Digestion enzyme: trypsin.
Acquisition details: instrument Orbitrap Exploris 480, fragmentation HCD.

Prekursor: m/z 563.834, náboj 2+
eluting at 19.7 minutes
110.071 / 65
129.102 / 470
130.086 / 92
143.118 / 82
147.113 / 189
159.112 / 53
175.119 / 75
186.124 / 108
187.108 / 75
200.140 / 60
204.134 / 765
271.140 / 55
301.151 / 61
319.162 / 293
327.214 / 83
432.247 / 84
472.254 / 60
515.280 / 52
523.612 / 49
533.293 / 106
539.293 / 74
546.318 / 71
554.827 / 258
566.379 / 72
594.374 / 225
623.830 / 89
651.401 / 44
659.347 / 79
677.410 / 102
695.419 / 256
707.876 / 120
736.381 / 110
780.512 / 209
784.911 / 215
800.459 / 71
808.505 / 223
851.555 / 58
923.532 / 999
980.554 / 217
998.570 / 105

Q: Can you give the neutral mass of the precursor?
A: Multiplying (m/z − 1.00728) by 2 gives a neutral mass of 1125.653 Da.

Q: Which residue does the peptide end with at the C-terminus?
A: K = lysine.

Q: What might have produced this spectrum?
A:
1) GIRGPITLDGK [high]

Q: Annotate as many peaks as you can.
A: 129.102 (y1-H2O); 130.086 (y1-NH3); 143.118 (a2); 147.113 (y1); 186.124 (y2-H2O); 187.108 (y2-NH3); 204.134 (y2); 301.151 (y3-H2O); 319.162 (y3); 327.214 (b3); 432.247 (y4); 515.280 (y5-H2O); 533.293 (y5); 554.827 (precursor-H2O 2+); 566.379 (a6); 594.374 (b6); 677.410 (b7-H2O); 695.419 (b7); 780.512 (a8); 800.459 (y8); 808.505 (b8); 923.532 (b9); 980.554 (b10)

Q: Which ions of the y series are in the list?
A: y1, y2, y3, y4, y5 and y8.

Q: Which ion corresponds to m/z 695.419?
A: For m/z 695.419, the assignment is b7: the first 7 residues (GIRGPIT), charge 1+.

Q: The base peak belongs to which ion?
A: The identity of the m/z 923.532 peak is b9: the first 9 residues (GIRGPITLD), charge 1+.